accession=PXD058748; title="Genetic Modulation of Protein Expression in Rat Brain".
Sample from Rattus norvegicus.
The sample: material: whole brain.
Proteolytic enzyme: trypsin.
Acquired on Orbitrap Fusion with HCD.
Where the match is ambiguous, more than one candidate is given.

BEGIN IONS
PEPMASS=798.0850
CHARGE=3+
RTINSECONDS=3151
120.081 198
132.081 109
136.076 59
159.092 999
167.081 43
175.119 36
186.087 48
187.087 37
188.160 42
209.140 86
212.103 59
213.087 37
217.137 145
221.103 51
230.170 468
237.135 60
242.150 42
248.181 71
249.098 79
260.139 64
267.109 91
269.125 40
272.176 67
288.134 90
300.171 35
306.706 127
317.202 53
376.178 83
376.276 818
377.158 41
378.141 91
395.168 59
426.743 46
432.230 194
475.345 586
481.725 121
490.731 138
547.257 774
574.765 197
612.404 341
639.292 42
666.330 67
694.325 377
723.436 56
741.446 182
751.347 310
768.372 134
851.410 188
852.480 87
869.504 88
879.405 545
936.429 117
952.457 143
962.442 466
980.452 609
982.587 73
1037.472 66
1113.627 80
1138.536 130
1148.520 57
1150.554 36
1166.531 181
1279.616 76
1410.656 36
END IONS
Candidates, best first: {"[+229.1629]-SDDFGQTWIMIQEHVK[+229.1629]": "99%"}
Chemical formula: C102[13C]8H168N24[15N]2O31S; Calculated monoisotopic mass: 2391.2299 Da; Precursor mass error: +1.4 ppm; Intensity explained: 84%; Protein match: Sortilin-related receptor (Sorl1, P0DSP1); Observed mass: 2391.233 Da; Order not fixed by the main ion series: none
Annotation: 120.081 [imm. F], 159.092 [imm. W], 186.087 [int(GQ)], 209.140 [int(HV-CO)], 230.170 [cleaved tag], 237.135 [int(HV)], 242.150 [int(IQ)], 249.098 [int(EH-H2O)], 260.139 [int(TW-CO)], 267.109 [int(EH)], 272.176 [int(WI-CO)], 288.134 [int(TW)], 300.171 [int(WI)], 306.706 [y(3)++], 317.202 [b(1)], 376.276 [y(1)], 377.158 [int(QEH-H2O)], 395.168 [int(QEH)], 426.743 [y(5)-NH3++], 432.230 [b(2)], 475.345 [y(2)], 547.257 [b(3)], 612.404 [y(3)], 666.330 [a(4)], 694.325 [b(4)], 723.436 [y(4)-H2O], 741.446 [y(4)], 751.347 [b(5)], 851.410 [a(6)], 852.480 [y(5)-NH3], 869.504 [y(5)], 879.405 [b(6)], 952.457 [a(7)], 962.442 [b(7)-H2O], 980.452 [b(7)], 982.587 [y(6)], 1113.627 [y(7)], 1138.536 [a(8)], 1148.520 [b(8)-H2O], 1166.531 [b(8)], 1279.616 [b(9)], 1410.656 [b(10)]